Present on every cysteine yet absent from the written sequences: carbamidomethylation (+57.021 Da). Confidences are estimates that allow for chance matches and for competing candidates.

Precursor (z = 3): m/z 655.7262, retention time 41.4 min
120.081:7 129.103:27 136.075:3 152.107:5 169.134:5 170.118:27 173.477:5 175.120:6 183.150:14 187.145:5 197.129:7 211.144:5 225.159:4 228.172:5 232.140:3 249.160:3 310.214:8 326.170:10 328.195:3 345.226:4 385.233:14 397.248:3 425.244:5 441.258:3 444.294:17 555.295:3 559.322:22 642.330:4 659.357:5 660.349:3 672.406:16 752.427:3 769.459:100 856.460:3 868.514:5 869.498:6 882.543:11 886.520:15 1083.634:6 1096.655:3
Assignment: VKPVLMNSK[+86.0368]LPLDVLGR
How sure: strong
Modified residues: hydroxyisobutyrylation on K9
Chemical formula: C89H157N23O24S
Theoretical neutral mass: 1964.1493 Da
Share of listed intensity explained: 66%
Bond coverage: 10 of 16
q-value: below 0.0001
Source protein: Epidermal growth factor receptor substrate 15-like 1 (Eps15l1, Q60902)
Residues: 150-166
Organism: Mus musculus
Observed mass: 1964.157 Da
Order not fixed by the main ion series: V1-K2, P3-S8
Peaks accounted for: internal PV-CO 169.13, y1 175.12, internal PV 197.13, b2-NH3 211.14, b2 228.17, y2 232.14, internal PVL 310.21, internal PLD 326.17, y3-NH3 328.20, y3 345.23, y7++ 385.23, internal PLDV 425.24, internal PVLM 441.26, y4 444.29, internal PVLMN 555.30, y5 559.32, internal PVLMNS 642.33, y6 672.41, y7-NH3 752.43, y7 769.46, b8 869.50, y8 882.54, b9 1083.63

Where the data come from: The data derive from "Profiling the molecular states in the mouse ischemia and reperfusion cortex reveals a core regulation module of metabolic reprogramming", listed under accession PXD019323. In terms of species, the sample is from Mus musculus. Proteins were proteolysed with trypsin. How were the spectra acquired? On Q Exactive Plus, using HCD.